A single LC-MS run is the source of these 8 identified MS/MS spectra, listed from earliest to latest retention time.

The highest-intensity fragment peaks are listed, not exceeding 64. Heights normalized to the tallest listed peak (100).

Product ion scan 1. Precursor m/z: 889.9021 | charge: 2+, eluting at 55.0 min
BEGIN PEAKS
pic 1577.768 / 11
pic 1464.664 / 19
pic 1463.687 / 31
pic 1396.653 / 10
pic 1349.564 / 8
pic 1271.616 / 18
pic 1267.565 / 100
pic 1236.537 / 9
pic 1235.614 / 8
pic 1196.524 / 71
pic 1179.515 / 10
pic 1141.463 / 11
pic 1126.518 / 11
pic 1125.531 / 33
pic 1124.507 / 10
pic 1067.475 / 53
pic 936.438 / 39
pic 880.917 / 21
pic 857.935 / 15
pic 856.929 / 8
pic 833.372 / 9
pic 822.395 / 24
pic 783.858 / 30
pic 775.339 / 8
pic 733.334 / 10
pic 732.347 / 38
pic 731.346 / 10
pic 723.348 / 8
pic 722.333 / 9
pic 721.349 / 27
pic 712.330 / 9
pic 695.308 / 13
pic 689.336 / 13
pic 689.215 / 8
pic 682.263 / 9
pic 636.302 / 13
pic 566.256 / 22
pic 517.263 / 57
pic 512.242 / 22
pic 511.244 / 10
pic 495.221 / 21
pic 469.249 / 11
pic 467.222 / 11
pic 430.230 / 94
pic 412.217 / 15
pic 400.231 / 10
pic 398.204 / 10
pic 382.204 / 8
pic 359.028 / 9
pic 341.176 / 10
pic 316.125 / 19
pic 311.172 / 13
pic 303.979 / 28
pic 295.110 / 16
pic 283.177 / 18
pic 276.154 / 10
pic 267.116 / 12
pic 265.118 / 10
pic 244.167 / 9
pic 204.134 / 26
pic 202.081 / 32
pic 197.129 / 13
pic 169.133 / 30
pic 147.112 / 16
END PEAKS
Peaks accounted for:
- 147.112: y1
- 204.134: y2
- 430.230: y4
- 517.263: y5
- 721.349: y7
- 822.395: y8
- 936.438: y9
- 1067.475: y10
- 1196.524: y11
- 1267.565: y12
- 1463.687: y14
- 732.347: y14^2
- 202.081: b2
- 316.125: b4
- 512.242: b6
- 712.330: b8
- 1349.564: b14
- 412.217: y4-H2O
- 1179.515: y11-NH3
- 723.348: y14-H2O^2
- 495.221: b6-NH3
- 566.256: b7-NH3
- 695.308: b8-NH3
- 169.133: internal-PV-CO
- 197.129: internal-PV
- 311.172: internal-GGPV
Candidate sequences:
#1 NSGGPVAEMNTGFSPEGK (confidence 0.99)
Protein: Serine/arginine repetitive matrix 2 (SRRM2, A0A3Q1M0D6)

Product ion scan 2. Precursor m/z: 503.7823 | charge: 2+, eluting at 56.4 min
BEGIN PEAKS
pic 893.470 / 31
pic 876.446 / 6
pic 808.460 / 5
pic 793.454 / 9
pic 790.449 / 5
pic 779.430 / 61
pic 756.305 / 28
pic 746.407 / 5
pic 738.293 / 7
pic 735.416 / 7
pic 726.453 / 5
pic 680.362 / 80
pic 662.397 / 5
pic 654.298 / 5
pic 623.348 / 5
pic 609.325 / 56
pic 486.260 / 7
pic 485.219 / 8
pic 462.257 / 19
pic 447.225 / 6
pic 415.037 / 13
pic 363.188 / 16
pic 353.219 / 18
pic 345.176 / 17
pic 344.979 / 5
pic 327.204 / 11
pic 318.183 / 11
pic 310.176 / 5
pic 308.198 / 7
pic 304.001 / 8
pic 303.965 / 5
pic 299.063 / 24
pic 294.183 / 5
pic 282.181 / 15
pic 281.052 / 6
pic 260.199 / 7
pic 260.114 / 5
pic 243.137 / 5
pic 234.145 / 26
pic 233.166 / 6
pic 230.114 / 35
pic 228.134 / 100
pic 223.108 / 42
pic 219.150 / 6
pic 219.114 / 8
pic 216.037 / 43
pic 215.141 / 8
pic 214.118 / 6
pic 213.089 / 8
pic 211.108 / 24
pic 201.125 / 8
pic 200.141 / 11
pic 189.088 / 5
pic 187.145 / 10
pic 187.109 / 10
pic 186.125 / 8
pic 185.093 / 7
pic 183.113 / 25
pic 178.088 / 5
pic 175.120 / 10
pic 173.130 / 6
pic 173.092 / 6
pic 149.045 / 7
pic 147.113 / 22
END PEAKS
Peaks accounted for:
- 147.113: y1
- 234.145: y2
- 363.188: y3
- 462.257: y4
- 609.325: y5
- 680.362: y6
- 779.430: y7
- 893.470: y8
- 228.134: b2
- 327.204: b3
- 345.176: y3-H2O
- 876.446: y8-NH3
- 211.108: b2-NH3
- 310.176: b3-NH3
- 200.141: a2
- 186.125: internal-NV-CO
- 214.118: internal-NV
- 219.114: internal-AF
- 318.183: internal-VAF
- 447.225: internal-AFVE
Candidate sequences:
#1 LNVAFVESK (confidence 0.99)
Protein: Supervillin (SVIL, O46385)

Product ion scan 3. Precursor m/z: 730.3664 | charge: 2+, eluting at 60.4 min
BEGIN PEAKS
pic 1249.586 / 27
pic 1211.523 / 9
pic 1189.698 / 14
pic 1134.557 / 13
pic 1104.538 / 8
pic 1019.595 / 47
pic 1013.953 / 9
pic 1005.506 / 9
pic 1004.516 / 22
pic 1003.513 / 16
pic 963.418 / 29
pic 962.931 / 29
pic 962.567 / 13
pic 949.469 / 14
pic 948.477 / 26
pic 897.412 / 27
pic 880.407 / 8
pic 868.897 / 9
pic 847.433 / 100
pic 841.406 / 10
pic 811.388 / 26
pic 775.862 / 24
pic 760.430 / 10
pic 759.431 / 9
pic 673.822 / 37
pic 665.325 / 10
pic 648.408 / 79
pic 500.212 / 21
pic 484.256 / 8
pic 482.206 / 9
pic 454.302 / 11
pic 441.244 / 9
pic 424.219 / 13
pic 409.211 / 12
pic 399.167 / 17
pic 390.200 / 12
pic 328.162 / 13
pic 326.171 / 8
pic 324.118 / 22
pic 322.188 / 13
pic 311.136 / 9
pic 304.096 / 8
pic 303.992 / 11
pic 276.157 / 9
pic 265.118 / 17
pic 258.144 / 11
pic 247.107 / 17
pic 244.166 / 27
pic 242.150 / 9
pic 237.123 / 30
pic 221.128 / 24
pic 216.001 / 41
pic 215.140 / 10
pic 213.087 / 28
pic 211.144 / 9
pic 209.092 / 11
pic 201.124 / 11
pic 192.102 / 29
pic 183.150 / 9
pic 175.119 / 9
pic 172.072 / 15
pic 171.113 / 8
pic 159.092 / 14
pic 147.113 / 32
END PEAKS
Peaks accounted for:
- 147.113: y1
- 244.166: y2
- 847.433: y7
- 424.219: y7^2
- 948.477: y8
- 1134.557: y9
- 1249.586: y10
- 673.822: y11^2
- 211.144: b2
- 326.171: b3
- 183.150: a2
- 399.167: internal-PDW
- 500.212: internal-PDWT
- 159.092: immonium W
Candidate sequences:
#1 IPDWTPQTYNPK (confidence 0.99)
Protein: N-sulfoglucosamine sulfohydrolase (SGSH, E1BFX4)
Probable second peptide in the scan: GNVGIGGSAVPPPPIK/2 at m/z 730.42, with b2 172.072, b4 328.162, b5 441.244, y4 454.302, y6 648.408, y10 962.567, y11 1019.595, y13 1189.698

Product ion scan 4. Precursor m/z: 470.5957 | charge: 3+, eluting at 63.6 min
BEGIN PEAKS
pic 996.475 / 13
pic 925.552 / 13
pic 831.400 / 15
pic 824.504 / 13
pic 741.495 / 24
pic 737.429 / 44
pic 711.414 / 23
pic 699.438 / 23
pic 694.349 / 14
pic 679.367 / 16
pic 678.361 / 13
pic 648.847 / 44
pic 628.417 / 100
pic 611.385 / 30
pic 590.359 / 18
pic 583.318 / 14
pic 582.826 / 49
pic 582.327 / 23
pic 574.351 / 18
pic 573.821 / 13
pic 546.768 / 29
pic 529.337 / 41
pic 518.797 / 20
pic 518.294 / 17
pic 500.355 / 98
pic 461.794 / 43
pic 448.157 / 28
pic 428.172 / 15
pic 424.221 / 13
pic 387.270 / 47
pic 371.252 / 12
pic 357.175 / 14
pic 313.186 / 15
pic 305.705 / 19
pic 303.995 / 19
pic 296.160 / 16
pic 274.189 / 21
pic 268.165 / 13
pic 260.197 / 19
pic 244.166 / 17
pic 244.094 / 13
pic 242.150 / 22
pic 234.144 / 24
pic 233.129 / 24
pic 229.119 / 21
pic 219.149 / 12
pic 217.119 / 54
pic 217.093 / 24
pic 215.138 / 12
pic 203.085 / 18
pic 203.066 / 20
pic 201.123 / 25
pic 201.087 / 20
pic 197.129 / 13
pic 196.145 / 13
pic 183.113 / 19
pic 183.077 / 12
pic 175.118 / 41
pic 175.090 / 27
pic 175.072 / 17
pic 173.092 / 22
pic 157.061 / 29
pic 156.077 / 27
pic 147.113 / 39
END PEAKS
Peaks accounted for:
- 147.113: y1
- 234.144: y2
- 574.351: y5
- 711.414: y6
- 824.504: y7
- 925.552: y8
- 648.847: y11^2
- 229.119: b2
- 357.175: b3
- 217.119: y2-NH3
- 518.294: y9-H2O^2
- 518.797: y9-NH3^2
- 582.327: y10-H2O^2
- 582.826: y10-NH3^2
- 201.123: a2
Candidate sequences:
#1 LDQQTLHNLLSK (confidence 0.99)
Protein: Origin recognition complex subunit 2 (ORC2, A6QNM3)
Probable second peptide in the scan: EAIQLIVR/2 at m/z 471.29, with y1 175.118, b2 201.087, y2 274.189, y3 387.270, y4 500.355, y5 628.417, y6 741.495

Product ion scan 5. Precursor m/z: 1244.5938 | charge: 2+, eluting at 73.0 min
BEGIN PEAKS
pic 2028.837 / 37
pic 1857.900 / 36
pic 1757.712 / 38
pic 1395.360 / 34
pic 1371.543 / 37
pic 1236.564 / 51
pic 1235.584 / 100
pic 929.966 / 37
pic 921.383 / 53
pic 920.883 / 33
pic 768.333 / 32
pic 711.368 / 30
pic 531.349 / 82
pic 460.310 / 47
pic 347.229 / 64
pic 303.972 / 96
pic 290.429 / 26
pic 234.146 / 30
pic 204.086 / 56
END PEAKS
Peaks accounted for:
- 234.146: y2
- 347.229: y3
- 460.310: y4
- 531.349: y5
- 1857.900: y17
- 768.333: b7
- 1371.543: b12
- 1757.712: b16
- 2028.837: b19
- 920.883: b17-H2O^2
- 1235.584: prec-H2O^2
- 921.383: b17-H2O^2 13C
Candidate sequences:
#1 MAEGLEHTDEEEGTVETVAILSK (confidence 0.90)
Protein: A-kinase anchoring protein 12 (AKAP12, A0A3Q1MSB2)

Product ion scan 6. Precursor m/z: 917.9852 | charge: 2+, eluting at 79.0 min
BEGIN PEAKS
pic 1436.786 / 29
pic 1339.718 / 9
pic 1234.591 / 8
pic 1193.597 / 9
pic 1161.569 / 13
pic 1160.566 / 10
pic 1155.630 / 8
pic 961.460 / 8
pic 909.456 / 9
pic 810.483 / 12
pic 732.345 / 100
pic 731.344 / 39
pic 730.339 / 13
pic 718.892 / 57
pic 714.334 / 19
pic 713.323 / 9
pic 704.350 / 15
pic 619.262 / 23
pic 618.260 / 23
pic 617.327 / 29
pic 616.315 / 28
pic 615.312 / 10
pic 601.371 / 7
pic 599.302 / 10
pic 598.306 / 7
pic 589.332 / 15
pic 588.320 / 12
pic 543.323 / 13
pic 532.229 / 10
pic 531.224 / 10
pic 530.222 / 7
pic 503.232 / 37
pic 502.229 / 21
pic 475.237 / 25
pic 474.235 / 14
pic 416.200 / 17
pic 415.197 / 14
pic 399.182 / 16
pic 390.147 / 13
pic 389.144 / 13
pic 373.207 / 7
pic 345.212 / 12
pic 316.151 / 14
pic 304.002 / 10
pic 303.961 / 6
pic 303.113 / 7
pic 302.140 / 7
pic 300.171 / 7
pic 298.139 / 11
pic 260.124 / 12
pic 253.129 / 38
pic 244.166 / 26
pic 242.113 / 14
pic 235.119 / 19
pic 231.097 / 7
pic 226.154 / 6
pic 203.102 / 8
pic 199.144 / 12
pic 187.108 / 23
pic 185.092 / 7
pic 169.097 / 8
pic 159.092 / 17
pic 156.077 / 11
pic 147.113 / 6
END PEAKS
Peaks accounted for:
- 147.113: y1
- 244.166: y2
- 601.371: y5
- 1155.630: y10
- 1339.718: y12
- 1436.786: y13
- 718.892: y13^2
- 169.097: b2
- 298.139: b3
- 399.182: b4
- 1234.591: b12
- 226.154: y2-H2O
- 909.456: prec-NH3^2
Candidate sequences:
#1 APETPPSPLESQPFLPK (confidence 0.99)
Protein: Junctional cadherin 5-associated protein (JCAD, A2VE02)

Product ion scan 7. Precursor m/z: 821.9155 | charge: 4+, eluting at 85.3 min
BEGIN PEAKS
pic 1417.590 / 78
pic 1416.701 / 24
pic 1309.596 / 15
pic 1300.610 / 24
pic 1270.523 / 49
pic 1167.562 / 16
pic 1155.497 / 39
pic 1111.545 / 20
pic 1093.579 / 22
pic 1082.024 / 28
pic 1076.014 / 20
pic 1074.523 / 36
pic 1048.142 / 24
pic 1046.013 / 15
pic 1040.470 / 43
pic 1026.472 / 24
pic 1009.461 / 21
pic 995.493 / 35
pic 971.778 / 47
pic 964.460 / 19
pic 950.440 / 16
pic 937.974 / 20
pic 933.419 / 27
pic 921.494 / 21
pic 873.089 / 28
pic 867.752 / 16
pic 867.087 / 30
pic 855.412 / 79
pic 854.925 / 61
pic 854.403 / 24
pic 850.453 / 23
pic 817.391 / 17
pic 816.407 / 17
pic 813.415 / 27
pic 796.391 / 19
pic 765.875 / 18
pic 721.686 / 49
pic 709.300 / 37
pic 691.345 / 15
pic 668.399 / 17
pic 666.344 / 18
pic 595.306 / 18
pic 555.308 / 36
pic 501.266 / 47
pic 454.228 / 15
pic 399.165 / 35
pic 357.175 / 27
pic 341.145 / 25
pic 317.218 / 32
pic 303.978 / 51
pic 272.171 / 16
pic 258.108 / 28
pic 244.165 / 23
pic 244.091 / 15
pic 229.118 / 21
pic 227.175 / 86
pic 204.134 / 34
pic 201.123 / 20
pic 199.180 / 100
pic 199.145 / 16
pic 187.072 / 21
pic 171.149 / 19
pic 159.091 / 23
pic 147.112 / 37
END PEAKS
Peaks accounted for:
- 147.112: y1
- 501.266: y4
- 816.407: y14^2
- 937.974: y17^2
- 995.493: y18^2
- 1046.013: y19^2
- 1074.523: y20^2
- 1167.562: y22^2
- 873.089: y24^3
- 199.145: b2
- 555.308: b5
- 668.399: b6
- 1300.610: y24-NH3^2
- 171.149: a2
- 244.091: internal-DAG
- 357.175: internal-QDL
- 399.165: internal-PWD
- 666.344: internal-PTIPQE
- 159.091: immonium W
Candidate sequences:
#1 VVQDLIPWDAGTDSGVTYESPNKPTIPQEK (confidence 0.90)
Protein: Spondin-1 (SPON1, Q9GLX9)

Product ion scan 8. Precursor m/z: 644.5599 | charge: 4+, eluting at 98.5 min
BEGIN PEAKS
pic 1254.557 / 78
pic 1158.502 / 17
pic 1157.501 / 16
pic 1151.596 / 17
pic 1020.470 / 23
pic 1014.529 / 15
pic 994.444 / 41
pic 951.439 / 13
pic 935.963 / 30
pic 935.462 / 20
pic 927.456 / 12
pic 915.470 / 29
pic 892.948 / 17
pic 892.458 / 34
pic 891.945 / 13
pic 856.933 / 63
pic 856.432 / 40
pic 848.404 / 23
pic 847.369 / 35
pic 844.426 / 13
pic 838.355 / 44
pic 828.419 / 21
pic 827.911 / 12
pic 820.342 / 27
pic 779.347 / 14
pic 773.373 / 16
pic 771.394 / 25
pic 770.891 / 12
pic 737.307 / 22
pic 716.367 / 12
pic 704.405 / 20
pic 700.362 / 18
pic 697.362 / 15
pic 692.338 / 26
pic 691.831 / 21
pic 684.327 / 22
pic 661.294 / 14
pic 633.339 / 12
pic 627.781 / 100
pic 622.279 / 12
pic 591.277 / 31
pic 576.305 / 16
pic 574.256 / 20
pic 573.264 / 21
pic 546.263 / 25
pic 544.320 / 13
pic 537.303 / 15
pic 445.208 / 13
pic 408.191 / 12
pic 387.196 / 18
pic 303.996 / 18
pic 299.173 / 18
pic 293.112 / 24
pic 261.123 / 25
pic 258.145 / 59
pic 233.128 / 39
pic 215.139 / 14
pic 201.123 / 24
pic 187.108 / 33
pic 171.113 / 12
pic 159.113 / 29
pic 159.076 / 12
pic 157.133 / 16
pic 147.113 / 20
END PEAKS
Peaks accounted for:
- 147.113: y1
- 546.263: y4
- 661.294: y5
- 847.369: y6
- 994.444: y7
- 1157.501: y8
- 1254.557: y9
- 627.781: y9^2
- 684.327: y10^2
- 622.279: b5
- 737.307: b6
- 838.355: b7
- 951.439: b8
- 820.342: b7-H2O
- 1020.470: b9-H2O
- 258.145: internal-SVA
- 408.191: internal-PYF
- 1158.502: y8 13C
Candidate sequences:
#1 KYSNEDTLSVALPYFWDHFDK (confidence 0.99)

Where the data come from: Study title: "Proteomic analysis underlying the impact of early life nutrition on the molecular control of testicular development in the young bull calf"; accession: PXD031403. Material from Bos taurus was analysed. Proteins were cut into peptides with trypsin. Instrument: Q Exactive (fragmentation by HCD).